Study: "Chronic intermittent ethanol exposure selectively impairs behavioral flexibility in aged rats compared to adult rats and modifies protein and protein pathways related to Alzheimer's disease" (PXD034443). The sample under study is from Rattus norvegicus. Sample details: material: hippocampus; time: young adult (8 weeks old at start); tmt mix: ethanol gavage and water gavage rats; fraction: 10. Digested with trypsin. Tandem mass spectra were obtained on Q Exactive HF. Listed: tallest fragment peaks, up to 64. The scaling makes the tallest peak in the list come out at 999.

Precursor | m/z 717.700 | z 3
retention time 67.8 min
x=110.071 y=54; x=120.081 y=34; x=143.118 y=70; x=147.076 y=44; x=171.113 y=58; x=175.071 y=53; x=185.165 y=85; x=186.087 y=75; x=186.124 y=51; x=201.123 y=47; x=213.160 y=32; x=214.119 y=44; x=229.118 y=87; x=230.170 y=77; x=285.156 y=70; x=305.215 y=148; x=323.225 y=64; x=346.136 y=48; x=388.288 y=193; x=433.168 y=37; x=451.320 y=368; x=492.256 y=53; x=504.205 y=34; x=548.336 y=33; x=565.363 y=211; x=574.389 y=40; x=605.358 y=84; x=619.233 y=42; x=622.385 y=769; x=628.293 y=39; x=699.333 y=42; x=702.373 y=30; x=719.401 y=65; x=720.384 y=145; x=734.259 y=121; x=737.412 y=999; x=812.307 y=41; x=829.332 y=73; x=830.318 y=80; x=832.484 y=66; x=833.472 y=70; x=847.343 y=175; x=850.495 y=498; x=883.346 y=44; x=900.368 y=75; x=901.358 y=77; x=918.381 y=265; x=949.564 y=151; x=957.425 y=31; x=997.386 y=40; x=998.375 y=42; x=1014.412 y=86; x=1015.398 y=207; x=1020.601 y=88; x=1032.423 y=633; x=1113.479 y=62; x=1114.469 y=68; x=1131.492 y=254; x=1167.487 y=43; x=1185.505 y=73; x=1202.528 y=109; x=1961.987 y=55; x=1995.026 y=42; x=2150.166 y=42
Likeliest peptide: SSGNSADDLANVAVIDGNK[+304.2071] (confidence 0.99)
Calculated mass: 2150.0776 Da
Intensity explained: 87%
Order not shown by the fragments: G3-N4
Assignments: 143.118 int VA-28, 147.076 a2, 171.113 int VA, 175.071 b2, 185.165 int VI-28, 186.087 int AN, 186.124 int NV-28, 201.123 int DL-28, 213.160 int VI, 214.119 int NV, 229.118 int DL, 285.156 int ANV, 305.215 tag ion, 346.136 b4, 433.168 b5, 451.320 y1, 504.205 b6, 548.336 y2-17, 565.363 y2, 605.358 y3-17, 619.233 b7, 622.385 y3, 719.401 y4-18, 720.384 y4-17, 734.259 b8, 737.412 y4, 829.332 b9-18, 830.318 b9-17, 832.484 y5-18, 833.472 y5-17, 847.343 b9, 850.495 y5, 900.368 b10-18, 901.358 b10-17, 918.381 b10, 949.564 y6, 1014.412 b11-18, 1015.398 b11-17, 1020.601 y7, 1032.423 b11, 1113.479 b12-18, 1114.469 b12-17, 1131.492 b12, 1185.505 b13-17, 1202.528 b13